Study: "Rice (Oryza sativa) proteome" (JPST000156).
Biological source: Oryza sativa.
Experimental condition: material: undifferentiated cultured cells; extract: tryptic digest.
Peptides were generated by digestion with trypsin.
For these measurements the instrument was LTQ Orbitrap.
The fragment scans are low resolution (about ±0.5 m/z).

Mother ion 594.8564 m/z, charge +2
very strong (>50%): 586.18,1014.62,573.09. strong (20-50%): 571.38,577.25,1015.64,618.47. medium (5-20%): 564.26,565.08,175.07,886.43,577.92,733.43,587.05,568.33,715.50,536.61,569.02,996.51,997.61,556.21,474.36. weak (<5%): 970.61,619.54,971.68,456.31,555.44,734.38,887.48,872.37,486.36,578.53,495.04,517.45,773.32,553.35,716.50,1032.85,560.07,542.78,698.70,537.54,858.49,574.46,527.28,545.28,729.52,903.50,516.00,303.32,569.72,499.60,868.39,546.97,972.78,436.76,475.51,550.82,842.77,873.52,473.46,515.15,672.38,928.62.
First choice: VTVRDTTLKR
Match probability: 80%
Other possibilities: VTVRDTTIKR (confidence 20%)
Measured neutral mass: 1187.698 Da
What each peak is, assuming the first: 175.07 -> y1; 456.31 -> b4; 495.04 -> y8 2+; 517.45 -> y4; 553.35 -> b5-H2O; 571.38 -> b5; 586.18 -> prec-H2O 2+; 618.47 -> y5; 619.54 -> y5 iso1; 715.50 -> y6-H2O; 733.43 -> y6; 734.38 -> y6 iso1; 773.32 -> b7; 872.37 -> y7-NH3; 873.52 -> y7-NH3 iso1; 886.43 -> b8; 887.48 -> b8 iso1; 970.61 -> y8-H2O; 996.51 -> b9-H2O; 1014.62 -> b9; 1015.64 -> b9 iso1